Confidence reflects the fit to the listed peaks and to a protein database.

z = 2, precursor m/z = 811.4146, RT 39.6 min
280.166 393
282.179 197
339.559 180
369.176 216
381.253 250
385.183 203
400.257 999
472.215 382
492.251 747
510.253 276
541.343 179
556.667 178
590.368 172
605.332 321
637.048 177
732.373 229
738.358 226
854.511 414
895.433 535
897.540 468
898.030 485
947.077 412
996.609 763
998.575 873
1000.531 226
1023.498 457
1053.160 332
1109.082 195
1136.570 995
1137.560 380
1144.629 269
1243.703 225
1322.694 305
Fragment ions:
ion	m/z
b4-H2O	369.176
y4	385.183
y5	472.215
y7	732.373
y8	895.433
y9	1023.498
y10	1136.570
y12	1322.694
Best match: EGLSVLQYFISTHGA (firm)
PTMs: none
Formula: C74H112N18O23
Calculated mass: 1620.8148 Da
Error: -0.1 ppm
Cleavages seen: 7 of 14
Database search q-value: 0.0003
Source protein: DNA-directed RNA polymerase subunit beta' (rpoC, Q1D7U2)
Location: 756-770
Cleavage: one end was not made by the enzyme
Order not shown by the fragments: E1-L3, S4-V5, F9-I10, T12-A15

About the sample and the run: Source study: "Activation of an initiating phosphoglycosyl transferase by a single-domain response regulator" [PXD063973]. The sample was sourced from Myxococcus xanthus DK 1622. Recorded for this sample: strain: DK1622 background; material: cells. Proteolysis: trypsin. Measured on Orbitrap Exploris 480 (HCD).